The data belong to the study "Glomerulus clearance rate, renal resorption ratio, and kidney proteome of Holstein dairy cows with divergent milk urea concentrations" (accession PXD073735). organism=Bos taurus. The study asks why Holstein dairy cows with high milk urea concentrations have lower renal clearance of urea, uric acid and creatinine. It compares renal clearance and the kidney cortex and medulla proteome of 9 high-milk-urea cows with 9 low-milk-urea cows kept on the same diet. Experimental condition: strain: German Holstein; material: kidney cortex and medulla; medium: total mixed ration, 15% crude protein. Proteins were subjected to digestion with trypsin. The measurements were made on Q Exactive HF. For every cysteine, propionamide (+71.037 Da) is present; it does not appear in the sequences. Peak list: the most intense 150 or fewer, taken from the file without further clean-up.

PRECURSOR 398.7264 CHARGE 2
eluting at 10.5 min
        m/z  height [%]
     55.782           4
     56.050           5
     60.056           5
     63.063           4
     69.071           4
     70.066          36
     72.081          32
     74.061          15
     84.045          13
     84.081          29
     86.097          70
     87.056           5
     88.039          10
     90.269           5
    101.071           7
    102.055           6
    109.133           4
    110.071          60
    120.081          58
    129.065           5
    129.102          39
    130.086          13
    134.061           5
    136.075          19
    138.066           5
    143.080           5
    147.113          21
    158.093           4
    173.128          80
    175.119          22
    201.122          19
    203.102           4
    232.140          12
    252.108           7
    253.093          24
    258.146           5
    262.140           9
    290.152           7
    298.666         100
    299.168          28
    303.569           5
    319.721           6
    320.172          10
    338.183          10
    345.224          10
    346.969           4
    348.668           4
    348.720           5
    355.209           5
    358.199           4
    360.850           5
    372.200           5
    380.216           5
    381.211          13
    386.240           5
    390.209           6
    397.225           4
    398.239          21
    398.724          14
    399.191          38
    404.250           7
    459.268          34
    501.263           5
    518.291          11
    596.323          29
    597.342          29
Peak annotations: [(175.12, "y1"), (232.14, "y2"), (345.22, "y3"), (459.27, "y4"), (596.32, "y5"), (298.67, "y5++"), (355.21, "y6++"), (201.12, "b2"), (338.18, "b3"), (158.09, "y1-NH3"), (290.15, "y5-NH3++"), (320.17, "b3-H2O"), (173.13, "a2"), (390.21, "p-NH3++"), (398.72, "p++"), (252.11, "int. HN"), (86.10, "Imm-L/I"), (87.06, "Imm-N"), (110.07, "Imm-H"), (299.17, "y5++ iso1")]
Candidate: SLHNLGR 99%
Chemical formula: C33H57N13O10
Precursor mass error: +3.9 ppm
Share of listed intensity explained: 48%
Cleavages seen: 6 of 6
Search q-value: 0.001
Protein match: Methylthioribose-1-phosphate isomerase (MRI1, Q2NL31)
Position in protein: 187-193
Species: Bos taurus
Precursor neutral mass: 795.438 Da
Order not fixed by the main ion series: none